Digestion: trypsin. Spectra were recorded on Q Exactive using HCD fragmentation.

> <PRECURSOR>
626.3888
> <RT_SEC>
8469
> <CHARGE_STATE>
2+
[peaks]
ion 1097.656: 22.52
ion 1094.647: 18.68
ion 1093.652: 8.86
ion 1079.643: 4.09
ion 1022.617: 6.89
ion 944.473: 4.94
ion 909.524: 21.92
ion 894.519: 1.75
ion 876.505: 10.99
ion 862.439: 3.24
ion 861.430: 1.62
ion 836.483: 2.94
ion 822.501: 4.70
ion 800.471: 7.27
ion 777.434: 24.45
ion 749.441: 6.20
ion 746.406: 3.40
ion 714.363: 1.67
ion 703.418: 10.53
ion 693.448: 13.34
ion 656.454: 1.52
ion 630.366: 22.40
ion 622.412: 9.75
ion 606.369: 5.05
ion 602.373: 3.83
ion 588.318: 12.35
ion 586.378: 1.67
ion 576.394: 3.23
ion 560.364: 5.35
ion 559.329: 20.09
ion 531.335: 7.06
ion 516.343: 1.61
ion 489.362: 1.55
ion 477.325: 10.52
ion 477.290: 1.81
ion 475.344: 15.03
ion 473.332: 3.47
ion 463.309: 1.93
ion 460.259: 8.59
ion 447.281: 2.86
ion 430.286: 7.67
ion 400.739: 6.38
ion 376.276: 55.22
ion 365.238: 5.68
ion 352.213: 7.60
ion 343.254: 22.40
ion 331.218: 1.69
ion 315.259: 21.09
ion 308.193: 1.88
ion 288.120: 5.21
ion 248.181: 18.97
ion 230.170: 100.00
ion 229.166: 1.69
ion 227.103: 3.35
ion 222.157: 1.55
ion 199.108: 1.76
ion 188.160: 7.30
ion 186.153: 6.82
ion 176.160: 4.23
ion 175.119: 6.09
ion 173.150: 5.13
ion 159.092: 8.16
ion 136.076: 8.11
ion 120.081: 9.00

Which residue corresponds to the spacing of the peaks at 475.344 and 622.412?
Taking the difference yields 147.068, in agreement with phenylalanine (F), residue mass 147.068.

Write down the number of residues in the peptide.
7 residues long.

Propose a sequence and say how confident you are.
(tmt)-ISEAFVK(tmt), probability 0.99

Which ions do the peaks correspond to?
376.276 -> y1 | 475.344 -> y2 | 622.412 -> y3 | 693.448 -> y4 | 909.524 -> y6 | 343.254 -> b1 | 430.286 -> b2 | 559.329 -> b3 | 630.366 -> b4 | 777.434 -> b5 | 876.505 -> b6 | 315.259 -> a1 | 531.335 -> a3 | 602.373 -> a4 | 749.441 -> a5 | 288.120 -> internal SEA | 120.081 -> imm F | 230.170 -> cleaved tag
Likely also present: (tmt)-TEQWSTLPPETK(tmt)/3 at m/z 625.68, with 460.259 -> b2 | 477.325 -> y2 | 588.318 -> b3 | 606.369 -> y3 | 703.418 -> y4 | 800.471 -> y5 | 861.430 -> b5